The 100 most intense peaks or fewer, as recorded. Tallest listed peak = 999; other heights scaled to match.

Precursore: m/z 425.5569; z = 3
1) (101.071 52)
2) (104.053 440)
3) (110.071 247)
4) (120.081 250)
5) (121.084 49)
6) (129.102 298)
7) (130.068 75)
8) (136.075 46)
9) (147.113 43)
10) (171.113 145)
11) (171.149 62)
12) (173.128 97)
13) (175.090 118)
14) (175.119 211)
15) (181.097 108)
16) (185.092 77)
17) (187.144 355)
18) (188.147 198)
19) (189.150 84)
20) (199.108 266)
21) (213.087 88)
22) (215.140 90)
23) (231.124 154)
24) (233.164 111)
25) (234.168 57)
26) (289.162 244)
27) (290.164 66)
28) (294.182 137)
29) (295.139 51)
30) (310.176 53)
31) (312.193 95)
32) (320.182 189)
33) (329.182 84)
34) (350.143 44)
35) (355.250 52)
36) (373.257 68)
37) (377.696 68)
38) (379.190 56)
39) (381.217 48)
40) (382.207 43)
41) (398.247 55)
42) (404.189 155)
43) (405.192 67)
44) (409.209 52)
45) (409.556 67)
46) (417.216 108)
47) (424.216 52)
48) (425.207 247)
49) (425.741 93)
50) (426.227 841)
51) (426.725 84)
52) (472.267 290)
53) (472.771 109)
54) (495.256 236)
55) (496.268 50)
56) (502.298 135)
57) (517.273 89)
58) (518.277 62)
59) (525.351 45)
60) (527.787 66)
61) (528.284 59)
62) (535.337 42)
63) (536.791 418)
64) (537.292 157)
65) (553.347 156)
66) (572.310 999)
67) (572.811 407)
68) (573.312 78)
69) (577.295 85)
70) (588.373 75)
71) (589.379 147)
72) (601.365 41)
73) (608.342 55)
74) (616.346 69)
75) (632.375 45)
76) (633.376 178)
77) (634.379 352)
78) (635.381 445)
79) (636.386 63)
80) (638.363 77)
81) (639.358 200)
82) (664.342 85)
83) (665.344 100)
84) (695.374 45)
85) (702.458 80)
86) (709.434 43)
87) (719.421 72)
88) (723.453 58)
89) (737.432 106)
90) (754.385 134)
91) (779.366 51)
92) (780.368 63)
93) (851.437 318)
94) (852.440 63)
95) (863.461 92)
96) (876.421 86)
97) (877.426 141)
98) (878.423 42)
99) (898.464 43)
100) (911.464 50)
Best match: MAEARDELLAR
Probability correct: 0.99
Monoisotopic mass: 1273.6449 Da
Precursor mass error: +3.1 ppm
Backbone bonds with an ion: 5 of 10
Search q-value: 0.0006
Organism: Akkermansia muciniphila
Residues whose order the peaks leave open: A4-D6, E7-A10
Ion assignments: 104.05 imm. M, 175.09 a2, 175.12 y1, 472.27 y8^2, 472.77 y8^2 iso1, 527.79 y9-H2O^2, 528.28 y9-H2O^2 iso1, 536.79 y9^2, 537.29 y9^2 iso1, 572.31 y10^2, 572.81 y10^2 iso1, 573.31 y10^2 iso2, 601.37 y5
Further peaks fit a co-eluting peptide: VVRPTPSIPDHEVVR [z=4] - 373.26 y3, 502.30 y4, 553.35 b5, 639.36 y5, 737.43 b7, 754.39 y6, 851.44 y7

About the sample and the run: Derived from Akkermansia muciniphila ATCC BAA-835. Recorded for this sample: strain: MucT (ATCC BAA-835); material: cells; medium: basal medium; treatment: vehicle control; time: 12 h. The protein sample was treated with trypsin for digestion. The instrument in this experiment was Orbitrap Exploris 480; ions were fragmented by HCD.